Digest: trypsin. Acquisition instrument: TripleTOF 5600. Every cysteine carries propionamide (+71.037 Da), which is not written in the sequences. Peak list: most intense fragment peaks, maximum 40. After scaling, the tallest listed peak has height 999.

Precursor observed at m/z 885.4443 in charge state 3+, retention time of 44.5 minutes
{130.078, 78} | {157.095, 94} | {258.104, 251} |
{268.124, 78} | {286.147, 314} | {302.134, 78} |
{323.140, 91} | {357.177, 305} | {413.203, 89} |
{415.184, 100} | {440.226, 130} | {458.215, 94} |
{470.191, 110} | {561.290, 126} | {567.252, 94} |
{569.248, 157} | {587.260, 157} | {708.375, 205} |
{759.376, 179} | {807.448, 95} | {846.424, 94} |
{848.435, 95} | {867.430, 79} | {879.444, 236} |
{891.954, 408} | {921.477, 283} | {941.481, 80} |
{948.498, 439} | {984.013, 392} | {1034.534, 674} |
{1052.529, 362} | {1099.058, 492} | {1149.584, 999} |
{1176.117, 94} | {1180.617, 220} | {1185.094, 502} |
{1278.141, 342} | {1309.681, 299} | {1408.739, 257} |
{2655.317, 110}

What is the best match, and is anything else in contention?
VGEATETALSCLVEKMNVFNSNVK - 99%

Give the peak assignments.
1149.58 is y20(2+) | 1034.53 is y18(2+) | 1185.09 is y21(2+) | 1099.06 is y19(2+) | 948.50 is y16(2+) | 891.95 is y15(2+) | 984.01 is y17(2+) | 1052.53 is y9 | 1278.14 is y23(2+) | 357.18 is b4 | 1309.68 is y11 | 921.48 is y8 | 1408.74 is y12 | 879.44 is parent-H2O(3+) | 1180.62 is y10 | 708.38 is y6 | 569.25 is b6-H2O | 587.26 is b6 | 561.29 is y5 | 807.45 is y7 | 848.44 is y14(2+) | 157.10 is b2 | 867.43 is b16(2+) | 268.12 is b3-H2O | 302.13 is int(EAT)

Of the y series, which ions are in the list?
y5, y6, y7, y8, y9, y10, y11, y12, y14, y15, y16, y17, y18, y19, y20, y21 and y23.